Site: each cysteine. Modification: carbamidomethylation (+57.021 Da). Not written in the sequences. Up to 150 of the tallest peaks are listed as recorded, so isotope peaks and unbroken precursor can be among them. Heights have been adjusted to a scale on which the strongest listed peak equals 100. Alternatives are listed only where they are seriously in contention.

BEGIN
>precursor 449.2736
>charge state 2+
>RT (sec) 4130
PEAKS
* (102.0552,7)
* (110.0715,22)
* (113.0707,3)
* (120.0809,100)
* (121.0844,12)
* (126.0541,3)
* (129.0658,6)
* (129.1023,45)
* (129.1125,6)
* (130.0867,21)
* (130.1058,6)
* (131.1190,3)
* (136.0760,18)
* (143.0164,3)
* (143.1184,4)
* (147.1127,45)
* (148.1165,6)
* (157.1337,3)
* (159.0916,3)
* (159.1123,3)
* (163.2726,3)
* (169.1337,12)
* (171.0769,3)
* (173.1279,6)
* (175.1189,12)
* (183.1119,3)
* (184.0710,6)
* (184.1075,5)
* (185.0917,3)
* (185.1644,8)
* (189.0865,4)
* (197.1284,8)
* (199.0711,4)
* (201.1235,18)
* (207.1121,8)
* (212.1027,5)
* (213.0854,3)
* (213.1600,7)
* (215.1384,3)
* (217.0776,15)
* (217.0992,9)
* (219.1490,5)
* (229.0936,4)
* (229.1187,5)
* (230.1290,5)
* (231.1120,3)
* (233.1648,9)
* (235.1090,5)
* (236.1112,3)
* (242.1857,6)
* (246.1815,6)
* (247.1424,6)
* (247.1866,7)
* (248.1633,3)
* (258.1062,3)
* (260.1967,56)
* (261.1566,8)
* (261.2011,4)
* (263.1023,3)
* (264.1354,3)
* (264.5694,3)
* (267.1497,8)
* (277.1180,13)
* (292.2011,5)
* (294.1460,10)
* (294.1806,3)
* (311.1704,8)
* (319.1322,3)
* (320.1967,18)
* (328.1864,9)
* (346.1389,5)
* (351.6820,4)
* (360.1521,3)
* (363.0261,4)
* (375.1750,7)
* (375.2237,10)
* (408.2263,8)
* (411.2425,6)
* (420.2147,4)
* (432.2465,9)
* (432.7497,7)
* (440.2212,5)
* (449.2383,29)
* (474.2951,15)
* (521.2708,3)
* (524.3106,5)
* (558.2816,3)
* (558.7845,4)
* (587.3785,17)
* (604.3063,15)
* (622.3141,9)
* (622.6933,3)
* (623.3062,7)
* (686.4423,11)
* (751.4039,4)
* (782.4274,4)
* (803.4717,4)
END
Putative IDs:
  NPVLVDIK [0.99]
Modified residues: none
Chemical formula: C41H72N10O12
Theoretical neutral mass: 896.5331 Da
Precursor mass error: -0.5 ppm
Bonds covered: 6 of 7
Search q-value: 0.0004
Order not fixed by the main ion series: N1-P2
Annotation:
- 147.11: y1+
- 260.20: y2+
- 375.22: y3+
- 474.30: y4+
- 587.38: y5+
- 686.44: y6+
- 212.10: b2+
- 311.17: b3+
- 129.10: y1-H2O+
- 130.09: y1-NH3+
- 242.19: y2-H2O+
- 294.15: b3-NH3+
- 184.11: a2+
- 328.19: int LVD
- 524.31: int PVLVD
- 130.11: y1-H2O+ isotope
- 148.12: y1+ isotope
- 261.20: y2+ isotope

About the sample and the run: Protease used: trypsin. How were the ions fragmented? By HCD.